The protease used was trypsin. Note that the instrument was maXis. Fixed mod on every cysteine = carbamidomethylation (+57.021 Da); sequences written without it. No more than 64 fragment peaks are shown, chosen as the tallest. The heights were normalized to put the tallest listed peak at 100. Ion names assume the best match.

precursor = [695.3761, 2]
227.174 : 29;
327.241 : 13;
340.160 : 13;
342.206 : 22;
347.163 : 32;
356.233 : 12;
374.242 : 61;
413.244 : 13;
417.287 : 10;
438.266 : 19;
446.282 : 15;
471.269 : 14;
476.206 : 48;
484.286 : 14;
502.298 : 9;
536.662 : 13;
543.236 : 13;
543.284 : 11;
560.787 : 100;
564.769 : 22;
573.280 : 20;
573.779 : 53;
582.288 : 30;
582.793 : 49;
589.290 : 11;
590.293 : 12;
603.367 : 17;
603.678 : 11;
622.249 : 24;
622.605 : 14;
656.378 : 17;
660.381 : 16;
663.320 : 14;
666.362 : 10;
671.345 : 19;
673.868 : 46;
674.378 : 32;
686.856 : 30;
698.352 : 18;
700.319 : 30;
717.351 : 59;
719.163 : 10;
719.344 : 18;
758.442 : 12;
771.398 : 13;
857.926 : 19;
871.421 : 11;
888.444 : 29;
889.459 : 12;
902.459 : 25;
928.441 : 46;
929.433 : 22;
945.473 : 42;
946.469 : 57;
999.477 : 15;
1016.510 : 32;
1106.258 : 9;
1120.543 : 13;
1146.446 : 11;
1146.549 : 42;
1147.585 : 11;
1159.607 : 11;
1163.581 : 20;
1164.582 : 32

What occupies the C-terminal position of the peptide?
That is arginine (R).

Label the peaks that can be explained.
347.163 y3; 476.206 y4; 888.444 y7; 945.473 y8; 1016.510 y9; 1163.581 y10; 582.288 y10++; 227.174 b2; 374.242 b3; 502.298 b5; 758.442 b7; 871.421 y7-NH3; 928.441 y8-NH3; 999.477 y9-NH3; 1146.549 y10-NH3; 573.280 y10-H2O++; 573.779 y10-NH3++; 356.233 b3-H2O; 484.286 b5-H2O; 686.856 precursor-NH3++

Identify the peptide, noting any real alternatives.
- LIFAGKQREDGR (high, 99%)

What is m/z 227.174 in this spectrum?
m/z 227.174: b2, the first 2 residues (LI), charge 1+.

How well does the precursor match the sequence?
Compared with the calculated m/z (695.3835), the error amounts to -10.6 ppm.

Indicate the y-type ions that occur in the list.
y3, y4, y7, y8, y9 and y10.